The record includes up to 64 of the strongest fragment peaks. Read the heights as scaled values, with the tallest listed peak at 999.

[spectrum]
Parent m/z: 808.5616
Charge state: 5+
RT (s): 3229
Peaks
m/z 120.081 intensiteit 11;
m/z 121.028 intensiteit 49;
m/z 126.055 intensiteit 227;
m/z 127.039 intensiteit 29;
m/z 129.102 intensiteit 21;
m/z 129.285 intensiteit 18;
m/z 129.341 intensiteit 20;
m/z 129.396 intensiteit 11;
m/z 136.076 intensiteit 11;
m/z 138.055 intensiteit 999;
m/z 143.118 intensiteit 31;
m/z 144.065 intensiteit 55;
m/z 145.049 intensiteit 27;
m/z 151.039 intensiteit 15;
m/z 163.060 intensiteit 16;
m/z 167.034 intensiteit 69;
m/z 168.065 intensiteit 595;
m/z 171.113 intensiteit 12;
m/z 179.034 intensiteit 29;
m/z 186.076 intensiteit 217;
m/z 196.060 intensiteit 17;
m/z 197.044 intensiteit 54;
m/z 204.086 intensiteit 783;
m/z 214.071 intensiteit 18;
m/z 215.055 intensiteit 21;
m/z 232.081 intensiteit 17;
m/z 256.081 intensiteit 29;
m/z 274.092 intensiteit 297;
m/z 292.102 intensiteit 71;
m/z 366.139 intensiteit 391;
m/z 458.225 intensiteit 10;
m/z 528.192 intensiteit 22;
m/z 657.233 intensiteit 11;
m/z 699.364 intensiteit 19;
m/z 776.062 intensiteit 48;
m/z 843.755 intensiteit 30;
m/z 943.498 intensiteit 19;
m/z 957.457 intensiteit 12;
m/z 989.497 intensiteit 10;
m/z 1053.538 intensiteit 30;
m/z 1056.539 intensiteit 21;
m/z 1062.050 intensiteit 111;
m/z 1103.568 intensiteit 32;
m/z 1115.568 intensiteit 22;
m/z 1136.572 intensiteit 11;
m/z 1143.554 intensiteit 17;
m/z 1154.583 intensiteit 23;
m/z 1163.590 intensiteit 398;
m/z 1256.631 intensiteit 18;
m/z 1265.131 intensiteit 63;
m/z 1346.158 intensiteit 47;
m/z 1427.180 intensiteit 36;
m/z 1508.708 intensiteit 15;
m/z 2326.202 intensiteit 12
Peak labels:
mz,ion
458.225,b(4)
699.364,b(6) +LQ
1143.554,b(10)
1256.631,b(11) +I
129.102,y(1)-H2O
138.055,oxonium HexNAc fragment
144.065,oxonium HexNAc fragment
168.065,oxonium HexNAc-2H2O
186.076,oxonium HexNAc-H2O
204.086,oxonium HexNAc
274.092,oxonium NeuAc-H2O
292.102,oxonium NeuAc
366.139,oxonium HexHexNAc
528.192,oxonium Hex2HexNAc
657.233,oxonium HexHexNAcNeuAc
776.062,Y1^3
843.755,Y2^3
1062.050,Y0^2
1163.590,Y1^2
1265.131,Y2^2
1346.158,Y3^2
1427.180,Y4^2
2326.202,Y1
Shortlist:
1) VDKDLQSLEDILHQVEN[+1913.6770]K as its M+2 isotope [probable, 90%]
Mods: an N-glycan of composition HexNAc4Hex5NeuAc1 on N17
Calculated mass: 4035.7676 Da
Intensity explained: 82%
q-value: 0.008
Source protein: Fibrinogen gamma chain (FGG, P02679)
Position in protein: 62-79
Taxon: Homo sapiens
Measured neutral mass: 4037.772 Da (M+2 peak)

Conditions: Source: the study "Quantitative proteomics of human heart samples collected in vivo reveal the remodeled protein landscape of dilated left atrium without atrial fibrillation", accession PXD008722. The sample under study is from Homo sapiens. Sample conditions: material: right atrium biopsy; clinical group: mitral valve regurgitation; fraction: 8. The protease here was trypsin. Acquisition: HCD on Q Exactive.